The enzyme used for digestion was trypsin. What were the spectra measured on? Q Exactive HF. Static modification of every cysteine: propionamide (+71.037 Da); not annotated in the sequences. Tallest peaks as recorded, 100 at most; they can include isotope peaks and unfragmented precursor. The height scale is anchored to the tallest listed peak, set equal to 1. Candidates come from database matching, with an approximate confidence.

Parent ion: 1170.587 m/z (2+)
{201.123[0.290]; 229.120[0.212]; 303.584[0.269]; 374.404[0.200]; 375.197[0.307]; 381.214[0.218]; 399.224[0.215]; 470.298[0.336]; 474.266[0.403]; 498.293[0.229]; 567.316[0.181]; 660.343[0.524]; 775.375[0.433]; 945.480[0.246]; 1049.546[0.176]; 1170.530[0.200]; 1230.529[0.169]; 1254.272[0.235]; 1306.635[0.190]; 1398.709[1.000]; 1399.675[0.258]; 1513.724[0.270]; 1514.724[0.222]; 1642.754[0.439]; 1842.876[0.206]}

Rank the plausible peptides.
EVLGVSIEDPENLAVDWVNNK - very strong

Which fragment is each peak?
375.197 -> y3, 474.266 -> y4, 660.343 -> y5, 775.375 -> y6, 945.480 -> y8, 1398.709 -> y12, 1513.724 -> y13, 1642.754 -> y14, 1842.876 -> y16, 229.120 -> b2, 399.224 -> b4, 498.293 -> b5, 381.214 -> b4-H2O, 567.316 -> b6-H2O, 201.123 -> a2, 470.298 -> a5, 1514.724 -> y13 isotope

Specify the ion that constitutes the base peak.
For m/z 1398.709, the assignment is y12: the last 12 residues (PENLAVDWVNNK), charge 1+.

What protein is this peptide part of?
Low-density lipoprotein receptor-related protein 2 (LRP2, F1N6H1), residues 461 to 481.